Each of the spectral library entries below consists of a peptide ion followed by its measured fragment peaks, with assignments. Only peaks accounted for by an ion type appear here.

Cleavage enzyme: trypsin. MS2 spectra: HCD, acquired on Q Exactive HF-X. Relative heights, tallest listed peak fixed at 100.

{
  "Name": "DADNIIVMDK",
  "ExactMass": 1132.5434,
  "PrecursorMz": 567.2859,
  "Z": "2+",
  "mz": [129.104, 130.088, 147.115, 159.079, 185.167, 187.074, 200.142, 213.163, 228.137, 230.080, 244.133, 262.143, 284.091, 301.119, 302.102, 341.223, 343.166, 393.186, 399.119, 416.147, 456.253, 459.234, 492.255, 501.237, 512.205, 529.232, 605.341, 718.427, 832.471, 930.471, 947.499],
  "I": [26, 12, 37, 100, 11, 63, 7, 13, 7, 24, 7, 41, 6, 5, 22, 7, 15, 62, 8, 24, 12, 5, 62, 8, 8, 18, 81, 20, 18, 7, 33],
  "ion": ["y1-H2O+", "y1-NH3+", "y1+", "a2+", "int(IV-CO)", "b2+", "int(NI-CO)", "int(IV)", "int(NI)", "int(DN)", "y2-H2O+", "y2+", "b3-H2O+", "int(ADN)", "b3+", "int(NII)", "int(DNI)", "y3+", "b4-NH3+", "b4+", "int(DNII)", "int(IVMD)", "y4+", "a5+", "b5-NH3+", "b5+", "y5+", "y6+", "y7+", "y8-NH3+", "y8+"]
}
Confidence: 0.99